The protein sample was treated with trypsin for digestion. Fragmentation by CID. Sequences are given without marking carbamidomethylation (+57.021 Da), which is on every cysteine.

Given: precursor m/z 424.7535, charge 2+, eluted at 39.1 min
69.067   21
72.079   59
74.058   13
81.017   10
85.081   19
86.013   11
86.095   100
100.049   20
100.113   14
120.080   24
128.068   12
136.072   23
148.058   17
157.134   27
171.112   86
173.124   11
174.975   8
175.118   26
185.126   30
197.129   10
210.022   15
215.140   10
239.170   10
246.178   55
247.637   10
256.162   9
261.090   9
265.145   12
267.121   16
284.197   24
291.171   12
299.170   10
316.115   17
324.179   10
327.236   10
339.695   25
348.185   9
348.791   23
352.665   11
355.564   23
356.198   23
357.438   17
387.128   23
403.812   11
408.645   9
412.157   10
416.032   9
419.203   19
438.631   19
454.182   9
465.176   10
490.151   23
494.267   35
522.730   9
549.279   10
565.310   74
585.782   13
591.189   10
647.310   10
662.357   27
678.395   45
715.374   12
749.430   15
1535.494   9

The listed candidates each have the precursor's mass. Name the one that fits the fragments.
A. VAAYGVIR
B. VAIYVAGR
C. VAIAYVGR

C = VAIAYVGR. The matched b and y ions number 5 for A, 7 for B and 9 for C.

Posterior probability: 99%
Ion assignments: 175.118 (y1), 494.267 (y4), 247.637 (y4++), 565.310 (y5), 678.395 (y6), 339.695 (y6++), 749.430 (y7), 171.112 (b2), 284.197 (b3), 72.079 (imm(V)), 86.095 (imm(L/I))